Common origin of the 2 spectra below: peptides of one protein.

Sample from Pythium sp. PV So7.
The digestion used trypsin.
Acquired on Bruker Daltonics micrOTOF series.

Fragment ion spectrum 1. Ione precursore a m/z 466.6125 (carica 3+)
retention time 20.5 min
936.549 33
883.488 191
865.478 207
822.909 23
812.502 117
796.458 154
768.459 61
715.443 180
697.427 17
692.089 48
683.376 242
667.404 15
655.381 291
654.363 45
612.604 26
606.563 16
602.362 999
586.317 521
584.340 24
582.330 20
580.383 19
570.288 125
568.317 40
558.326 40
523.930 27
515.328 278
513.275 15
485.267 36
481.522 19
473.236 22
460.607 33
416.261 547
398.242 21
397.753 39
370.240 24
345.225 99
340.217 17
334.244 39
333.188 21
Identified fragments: y3 (345.225), y4 (416.261), y5 (515.328), y6 (602.362), y7 (715.443), y8 (812.502), b5 (473.236), b6 (586.317), b7 (683.376), b8 (796.458), b9 (883.488), y7-H2O (697.427), y8-H2O^2 (397.753), y8-NH3^2 (398.242), b6-H2O (568.317), b7-H2O^2 (333.188), b9-H2O (865.478), a6 (558.326), a7 (655.381), a8 (768.459), p-H2O^3 (460.607)
Proposed peptides:
- TDKAGLPLSVAIGR (99%)

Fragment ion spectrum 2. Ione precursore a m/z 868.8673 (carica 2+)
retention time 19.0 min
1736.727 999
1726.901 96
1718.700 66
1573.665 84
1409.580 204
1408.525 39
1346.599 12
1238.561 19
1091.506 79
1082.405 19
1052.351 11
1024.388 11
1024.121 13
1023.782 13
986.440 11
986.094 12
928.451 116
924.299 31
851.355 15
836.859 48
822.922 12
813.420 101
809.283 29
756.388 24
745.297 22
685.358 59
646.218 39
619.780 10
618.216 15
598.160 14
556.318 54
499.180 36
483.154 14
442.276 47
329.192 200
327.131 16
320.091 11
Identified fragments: y3 (329.192), y4 (442.276), y5 (556.318), y6 (685.358), y7 (756.388), y8 (813.420), y9 (928.451), y10 (1091.506), y11 (1238.561), y11^2 (619.780), y14 (1573.665), b2 (327.131), b4 (499.180), b5 (646.218), b6 (809.283), b7 (924.299), b9 (1052.351), b12 (1408.525), y13-CH4SO (1346.599), p-CH4SO^2 (836.859), p (1736.727), internal-GDM(ox) (320.091), internal-YGDM(ox) (483.154)
Proposed peptides:
- YYGDM(ox)YDGAENLPGR (99%)

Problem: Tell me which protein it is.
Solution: glucan 1,4-alpha-glucosidase (P43SY_011123, A0AAD5Q4I3, Pythium insidiosum).

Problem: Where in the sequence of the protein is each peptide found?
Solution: TDKAGLPLSVAIGR (233-246), YYGDMYDGAENLPGR (247-261).

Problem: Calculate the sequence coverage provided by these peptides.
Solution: 7% coverage, from 29 of 392 residues.